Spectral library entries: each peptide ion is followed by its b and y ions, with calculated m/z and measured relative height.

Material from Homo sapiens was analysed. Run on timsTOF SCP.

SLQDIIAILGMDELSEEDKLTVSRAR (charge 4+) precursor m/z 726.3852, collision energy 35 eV
1. [444.2089,61] b4
2. [557.2930,61] b5
3. [670.3770,74] b6
4. [695.8679,100] y12 2+
5. [741.4141,65] b7
6. [854.4982,96] b8
7. [874.4447,80] y15 2+
8. [939.9649,55] y16 2+
9. [968.4756,99] y17 2+
10. [1025.0177,72] y18 2+

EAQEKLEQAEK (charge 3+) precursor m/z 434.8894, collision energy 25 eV
1. [276.1554,62] y2
2. [329.1456,79] b3
3. [347.1925,47] y3
4. [350.1872,48] b6 2+
5. [414.7085,67] b7 2+
6. [423.2400,94] y7 2+
7. [458.1881,54] b4
8. [475.2511,81] y4
9. [478.7378,99] b8 2+
10. [487.7613,95] y8 2+
11. [551.7906,100] y9 2+
12. [578.7776,70] b10 2+
13. [586.2831,54] b5
14. [587.3091,50] y10 2+
15. [604.2937,32] y5
16. [699.3672,24] b6
17. [717.3777,72] y6
18. [828.4098,68] b7
19. [845.4727,64] y7
20. [974.5153,36] y8

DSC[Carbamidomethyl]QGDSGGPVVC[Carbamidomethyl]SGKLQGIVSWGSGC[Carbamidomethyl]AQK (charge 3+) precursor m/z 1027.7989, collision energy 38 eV
1. [707.3141,71] y7
2. [750.2359,6] b7
3. [864.2788,70] b9
4. [893.3934,35] y8
5. [916.8987,50] b18 2+
6. [961.9642,72] y18 2+
7. [1001.9515,65] b20 2+
8. [1051.4857,100] b21 2+
9. [1109.5590,6] y21 2+

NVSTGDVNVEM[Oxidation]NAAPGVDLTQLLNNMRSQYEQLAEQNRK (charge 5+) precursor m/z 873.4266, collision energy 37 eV
1. [214.1186,48] b2
2. [301.1506,54] b3
3. [373.2012,45] y6 2+
4. [402.1983,41] b4
5. [417.2568,27] y3
6. [558.2938,43] y9 2+
7. [574.2467,100] b6
8. [673.3151,64] b7
9. [703.8548,54] y11 2+
10. [745.3951,47] y6
11. [787.3581,39] b8
12. [886.4265,21] b9
13. [947.9631,47] y15 2+
14. [1015.4691,28] b10
15. [1061.5265,41] y17 2+
16. [1118.0686,52] y18 2+
17. [1278.6437,20] y10

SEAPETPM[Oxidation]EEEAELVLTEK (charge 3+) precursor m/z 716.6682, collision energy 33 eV
1. [490.2871,87] y4
2. [514.2144,62] b5
3. [767.3713,84] y13 2+
4. [817.8951,100] y14 2+
5. [831.4822,52] y7
6. [902.5193,37] y8

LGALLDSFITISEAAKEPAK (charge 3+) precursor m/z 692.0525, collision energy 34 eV
1. [355.2340,45] b4
2. [444.2453,63] y4
3. [522.2902,100] y10 2+
4. [583.3450,31] b6
5. [643.3774,14] y6
6. [670.3770,24] b7
7. [714.4145,50] y7
8. [746.4063,79] y14 2+
9. [803.9198,80] y15 2+
10. [843.4570,43] y8
11. [860.4618,75] y16 2+
12. [917.0038,79] y17 2+
13. [930.4891,56] y9
14. [1043.5731,63] y10
15. [1144.6208,14] y11
16. [1257.7048,38] y12

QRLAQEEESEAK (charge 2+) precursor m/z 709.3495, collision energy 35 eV
1. [218.1499,65] y2
2. [434.2245,72] y4
3. [469.2881,78] b4
4. [563.2672,88] y5
5. [692.3098,100] y6
6. [726.3893,69] b6
7. [855.4319,48] b7
8. [984.4745,38] b8
9. [1200.5491,56] b10

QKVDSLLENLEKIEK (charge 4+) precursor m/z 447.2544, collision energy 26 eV
1. [356.2292,20] b3
2. [501.7769,100] y8 2+
3. [517.3344,97] y4
4. [558.2882,63] b5
5. [558.3190,78] y9 2+
6. [635.3379,52] b11 2+
7. [646.3770,66] y5
8. [671.3723,59] b6
9. [759.4611,67] y6
10. [873.5040,33] y7
11. [1002.5466,41] y8

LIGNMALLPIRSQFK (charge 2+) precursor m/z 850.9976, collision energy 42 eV
1. [294.1812,89] y2
2. [665.3729,79] y5
3. [713.4014,100] b7
4. [875.5098,46] y7
5. [988.5938,95] y8
6. [1172.7150,56] y10

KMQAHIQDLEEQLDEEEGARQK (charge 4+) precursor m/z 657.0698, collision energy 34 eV
1. [280.1692,41] y5 2+
2. [355.1943,49] b6 2+
3. [388.2013,27] b3
4. [431.2725,32] y3
5. [459.2384,18] b4
6. [473.7331,47] y8 2+
7. [476.7371,46] b8 2+
8. [502.3096,39] y4
9. [531.2465,62] y9 2+
10. [533.2791,42] b9 2+
11. [559.3311,39] y5
12. [587.7886,29] y10 2+
13. [596.2973,40] b5
14. [597.8004,26] b10 2+
15. [651.8179,8] y11 2+
16. [662.3217,39] b11 2+
17. [688.3737,43] y6
18. [709.3814,29] b6
19. [716.3392,89] y12 2+
20. [726.3510,100] b12 2+
21. [780.8605,48] y13 2+
22. [817.4163,26] y7
23. [837.4025,51] y14 2+
24. [837.4399,29] b7
25. [840.4065,38] b14 2+
26. [894.9160,29] y15 2+
27. [946.4589,16] y8
28. [952.4669,9] b8
29. [958.9453,32] y16 2+
30. [1061.4858,24] y9
31. [1062.4811,24] b18 2+
32. [1174.5698,17] y10
33. [1194.5936,18] b10

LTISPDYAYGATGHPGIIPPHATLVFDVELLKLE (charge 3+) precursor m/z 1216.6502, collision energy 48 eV
1. [389.2395,46] y3
2. [415.2551,51] b4
3. [615.4076,30] y5
4. [843.5186,28] y7
5. [911.0115,100] y16 2+
6. [1024.4985,42] b9
7. [1204.6824,21] y10
8. [1248.6967,37] y23 2+
9. [1312.7260,53] y25 2+